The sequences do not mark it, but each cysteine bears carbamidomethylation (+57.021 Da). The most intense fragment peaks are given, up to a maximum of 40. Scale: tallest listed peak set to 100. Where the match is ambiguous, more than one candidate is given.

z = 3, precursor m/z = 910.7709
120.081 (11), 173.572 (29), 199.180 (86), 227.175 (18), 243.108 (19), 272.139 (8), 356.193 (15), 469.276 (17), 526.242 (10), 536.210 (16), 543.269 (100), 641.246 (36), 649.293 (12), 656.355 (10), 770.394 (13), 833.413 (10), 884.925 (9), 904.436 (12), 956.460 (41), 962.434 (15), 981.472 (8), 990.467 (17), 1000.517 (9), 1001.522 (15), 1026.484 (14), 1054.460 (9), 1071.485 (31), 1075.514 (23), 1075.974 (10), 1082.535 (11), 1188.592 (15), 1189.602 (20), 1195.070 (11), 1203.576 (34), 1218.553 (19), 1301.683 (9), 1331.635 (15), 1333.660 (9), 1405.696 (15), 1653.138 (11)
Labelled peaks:
ion	m/z
y5-H3PO4	543.27
a2	199.18
y9-H3PO4	956.46
y5	641.25
y23-H3PO4++	1203.58
y10-H3PO4	1071.49
b12 isotope	1189.60
GGQ internal	243.11
y11-H3PO4	1218.55
b2	227.18
b5	469.28
y18-H3PO4++	990.47
PDHGE internal	536.21
IGGQ internal	356.19
y12-H3PO4	1331.64
b12	1188.59
y7-H3PO4	770.39
PDHGEI internal	649.29
immonium F	120.08
y20-H3PO4++	1082.54
y6-H3PO4	656.36
b13	1301.68
y5-H3PO4++	272.14
Matches:
1. LIGGQIAPDHGEILFDGENIPAMS[+79.9663]R 99%
PTMs: phosphorylation on S24; Bond coverage: 5 of 24; Observed mass: 2729.291 Da

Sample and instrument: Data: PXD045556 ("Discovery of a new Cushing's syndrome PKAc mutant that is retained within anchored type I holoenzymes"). Species in the dataset: Escherichia coli and Homo sapiens. Experimental condition: material: purified recombinant PKA catalytic subunit; genotype: PKAc W196G; method: nano-LC C18, Orbitrap Fusion, HCD DDA.